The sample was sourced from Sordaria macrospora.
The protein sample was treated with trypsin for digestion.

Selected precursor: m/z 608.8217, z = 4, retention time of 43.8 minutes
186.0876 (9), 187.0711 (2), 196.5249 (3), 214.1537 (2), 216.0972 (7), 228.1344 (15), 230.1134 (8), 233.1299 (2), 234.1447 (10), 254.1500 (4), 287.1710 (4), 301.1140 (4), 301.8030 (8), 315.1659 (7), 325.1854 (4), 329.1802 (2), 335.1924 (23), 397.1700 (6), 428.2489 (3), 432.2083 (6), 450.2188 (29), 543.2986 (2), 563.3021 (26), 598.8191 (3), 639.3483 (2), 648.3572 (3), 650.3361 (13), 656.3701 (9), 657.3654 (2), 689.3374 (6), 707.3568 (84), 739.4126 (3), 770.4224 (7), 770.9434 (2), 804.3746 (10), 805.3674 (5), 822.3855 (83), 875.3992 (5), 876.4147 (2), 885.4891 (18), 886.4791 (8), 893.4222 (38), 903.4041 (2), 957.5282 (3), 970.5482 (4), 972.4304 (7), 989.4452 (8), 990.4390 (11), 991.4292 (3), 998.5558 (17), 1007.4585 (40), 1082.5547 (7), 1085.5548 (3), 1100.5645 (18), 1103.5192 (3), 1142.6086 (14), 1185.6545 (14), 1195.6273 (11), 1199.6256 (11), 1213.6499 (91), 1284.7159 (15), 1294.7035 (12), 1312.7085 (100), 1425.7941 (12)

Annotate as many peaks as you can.
234.1447 y2, 335.1924 y3, 450.2188 y4, 563.3021 y5, 650.3361 y6, 707.3568 y7, 822.3855 y8, 893.4222 y9, 1007.4585 y10, 543.2986 b4, 656.3701 b5, 885.4891 b7, 998.5558 b8, 1142.6086 b10, 1213.6499 b11, 1312.7085 b12, 1425.7941 b13, 770.4224 b14++, 432.2083 y4-H2O, 689.3374 y7-H2O, 804.3746 y8-H2O, 805.3674 y8-NH3, 875.3992 y9-H2O, 989.4452 y10-H2O, 990.4390 y10-NH3, 1103.5192 y11-NH3, 639.3483 b5-NH3, 739.4126 b6-H2O, 1195.6273 b11-H2O, 598.8191 b11-NH3++, 1294.7035 b12-H2O, 648.3572 b12-NH3++, 1185.6545 a11, 1284.7159 a12, 186.0876 int. NA, 187.0711 int. AD, 216.0972 int. SGA, 228.1344 int. IN, 230.1134 int. TQ, 301.1140 int. NAD, 315.1659 int. SGAV, 329.1802 int. QIS

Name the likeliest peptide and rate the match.
#1 KREELTQISGAVINADGSIDTSK (confidence 99%)

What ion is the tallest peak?
m/z: 1312.7085 | Ion: b12 | Description: the first 12 residues (KREELTQISGAV), charge 1+

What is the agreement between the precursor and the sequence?
The mass error is +0.9 ppm, as the calculated m/z is 608.8211.

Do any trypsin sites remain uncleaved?
2, on the C-terminal side of K1 and R2.

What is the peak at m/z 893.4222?
Ion y9 is the peak at m/z 893.4222: the last 9 residues (ADGSIDTSK), charge 1+.